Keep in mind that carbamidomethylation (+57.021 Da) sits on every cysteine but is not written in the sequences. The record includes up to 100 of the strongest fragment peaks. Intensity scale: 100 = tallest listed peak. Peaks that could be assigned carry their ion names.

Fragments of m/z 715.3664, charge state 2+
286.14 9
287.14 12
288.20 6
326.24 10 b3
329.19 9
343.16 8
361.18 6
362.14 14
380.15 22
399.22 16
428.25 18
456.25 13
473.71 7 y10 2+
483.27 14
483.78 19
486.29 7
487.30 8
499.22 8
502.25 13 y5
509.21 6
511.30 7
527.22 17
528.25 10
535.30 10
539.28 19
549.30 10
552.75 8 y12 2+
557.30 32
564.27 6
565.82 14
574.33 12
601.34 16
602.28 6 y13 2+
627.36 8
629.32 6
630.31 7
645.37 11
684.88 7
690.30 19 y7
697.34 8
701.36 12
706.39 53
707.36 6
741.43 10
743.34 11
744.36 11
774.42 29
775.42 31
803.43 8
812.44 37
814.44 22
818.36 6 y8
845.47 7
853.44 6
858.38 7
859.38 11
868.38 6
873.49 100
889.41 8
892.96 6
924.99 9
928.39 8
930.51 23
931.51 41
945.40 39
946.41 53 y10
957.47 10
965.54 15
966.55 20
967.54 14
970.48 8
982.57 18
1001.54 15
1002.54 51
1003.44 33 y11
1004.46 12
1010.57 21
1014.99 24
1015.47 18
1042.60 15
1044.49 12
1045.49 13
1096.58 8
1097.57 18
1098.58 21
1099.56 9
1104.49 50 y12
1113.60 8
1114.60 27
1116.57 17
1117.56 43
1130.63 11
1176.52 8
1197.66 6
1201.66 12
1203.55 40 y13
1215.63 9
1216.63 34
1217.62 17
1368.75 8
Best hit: IIVTGGAQGMGAHFA (confident)
Chemical formula: C63H100N18O18S; Precursor error: -0.1 ppm; Protein's organism: Myxococcus xanthus; Observed mass: 1428.718 Da; Termini: one end was not made by the enzyme; Residues whose order the peaks leave open: G6-A7, G9-M10, G11-A15

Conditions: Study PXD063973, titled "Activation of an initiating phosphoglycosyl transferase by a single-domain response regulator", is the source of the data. Organism(s): Myxococcus xanthus DK 1622. Digestion enzyme: trypsin. How were the spectra acquired? On Orbitrap Exploris 480, using HCD.